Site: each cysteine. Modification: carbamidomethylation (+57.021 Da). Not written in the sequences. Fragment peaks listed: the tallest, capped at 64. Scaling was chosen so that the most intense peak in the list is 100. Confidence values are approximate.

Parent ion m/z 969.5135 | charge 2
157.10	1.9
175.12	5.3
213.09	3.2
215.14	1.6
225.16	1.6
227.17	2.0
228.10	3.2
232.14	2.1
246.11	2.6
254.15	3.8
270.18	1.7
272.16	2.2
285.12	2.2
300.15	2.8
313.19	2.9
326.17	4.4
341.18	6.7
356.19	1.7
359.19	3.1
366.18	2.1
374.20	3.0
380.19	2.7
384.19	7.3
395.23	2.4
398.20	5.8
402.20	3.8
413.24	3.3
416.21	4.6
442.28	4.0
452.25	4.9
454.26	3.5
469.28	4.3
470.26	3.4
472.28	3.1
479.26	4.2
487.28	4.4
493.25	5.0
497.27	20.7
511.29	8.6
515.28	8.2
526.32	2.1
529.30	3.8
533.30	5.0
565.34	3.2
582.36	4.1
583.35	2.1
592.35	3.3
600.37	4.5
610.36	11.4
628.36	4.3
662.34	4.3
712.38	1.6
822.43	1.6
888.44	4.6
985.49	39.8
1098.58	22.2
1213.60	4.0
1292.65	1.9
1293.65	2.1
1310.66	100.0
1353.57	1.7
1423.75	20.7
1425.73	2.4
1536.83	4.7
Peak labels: 175.12 [y1 +R], 533.30 [y5], 662.34 [y6 +E], 888.44 [y8 +PE], 985.49 [y9 +P], 493.25 [y9²⁺], 1098.58 [y10 +L], 1213.60 [y11 +D], 1310.66 [y12 +P], 1423.75 [y13 +L], 712.38 [y13²⁺], 1536.83 [y14 +I], 157.10 [b2 +GV], 402.20 [b5 +SGT], 515.28 [b6 +I], 628.36 [b7 +L], 1292.65 [y12-H2O], 384.19 [b5-H2O], 497.27 [b6-H2O], 610.36 [b7-H2O], 822.43 [b9-H2O], 374.20 [a5], 487.28 [a6], 600.37 [a7], 213.09 [internal-PD], 215.14 [internal-TI], 227.17 [internal-IL], 228.10 [internal-SGT-H2O], 246.11 [internal-SGT], 254.15 [internal-GTI-H2O], 272.16 [internal-GTI], 326.17 [internal-LPD], 359.19 [internal-SGTI], 1293.65 [y12-H2O isotope]
Matches:
1. GVSGTILPDLPPEESASLR (99%)
Modified residues: none; Chemical formula: C84H140N22O30; Theoretical neutral mass: 1937.0106 Da; Precursor error: +1.0 ppm; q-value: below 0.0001; Stretches of unproven order: G1-V2, S3-T5, P12-E13, S15-L18

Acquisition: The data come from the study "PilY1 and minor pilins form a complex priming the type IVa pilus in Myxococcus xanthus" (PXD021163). Derived from Myxococcus xanthus DK 1622. Sample conditions: strain: DK1622 derivative. Digestion protease: trypsin. Note that the instrument was Q Exactive.